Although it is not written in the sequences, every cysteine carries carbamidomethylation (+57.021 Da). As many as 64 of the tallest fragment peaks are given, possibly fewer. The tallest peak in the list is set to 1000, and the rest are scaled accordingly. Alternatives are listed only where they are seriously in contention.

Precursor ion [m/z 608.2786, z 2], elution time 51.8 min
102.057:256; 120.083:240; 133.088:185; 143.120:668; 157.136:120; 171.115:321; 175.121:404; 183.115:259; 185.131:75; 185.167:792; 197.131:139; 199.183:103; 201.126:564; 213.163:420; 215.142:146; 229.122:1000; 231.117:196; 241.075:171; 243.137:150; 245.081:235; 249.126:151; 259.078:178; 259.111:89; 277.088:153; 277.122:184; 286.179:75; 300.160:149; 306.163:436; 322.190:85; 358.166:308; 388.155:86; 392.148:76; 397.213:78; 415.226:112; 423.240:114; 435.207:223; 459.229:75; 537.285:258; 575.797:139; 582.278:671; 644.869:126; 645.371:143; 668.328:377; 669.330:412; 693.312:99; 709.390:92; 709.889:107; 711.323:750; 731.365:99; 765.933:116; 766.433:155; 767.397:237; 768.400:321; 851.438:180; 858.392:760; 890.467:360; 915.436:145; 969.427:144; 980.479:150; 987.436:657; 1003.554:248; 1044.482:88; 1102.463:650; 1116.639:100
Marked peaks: 102.057 = imm(E) | 120.083 = imm(F) | 175.121 = y1 | 201.126 = a2 | 229.122 = b2 | 245.081 = int. DE | 249.126 = int. EF-CO | 259.111 = int. EF-H2O | 277.122 = int. EF | 306.163 = y2 | 358.166 = b3 | 392.148 = int. DEF | 435.207 = y3 | 582.278 = y4 | 693.312 = y5-H2O | 711.323 = y5 | 858.392 = y6 | 969.427 = y7-H2O | 987.436 = y7 | 1102.463 = y8
Best hit: LDEFEFEMR
Conf.: very high, 99%
Next best: none close
Monoisotopic mass: 1214.5278 Da
Explained intensity: 48%
Protein: Septation ring formation regulator EzrA (ezrA, A0AAW8RAJ8)
Location: 421-429
Protein's organism: Carnobacterium divergens
Probable co-eluting peptide: GLEM(+15.99)VMNTFR/2 at m/z 607.30, with 171.115 = b2 | 300.160 = b3 | 322.190 = y2 | 423.240 = y3 | 537.285 = y4 | 668.328 = y5 | 767.397 = y6

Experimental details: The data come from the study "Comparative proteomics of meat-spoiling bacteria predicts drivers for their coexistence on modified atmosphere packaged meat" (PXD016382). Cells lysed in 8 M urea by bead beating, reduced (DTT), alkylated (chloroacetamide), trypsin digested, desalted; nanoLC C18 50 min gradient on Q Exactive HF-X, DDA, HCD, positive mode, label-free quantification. Sample conditions: material: bacterial cells; medium: meat simulation medium; time: exponential growth phase. Digestion protease: trypsin. Acquisition: HCD on Q Exactive HF-X.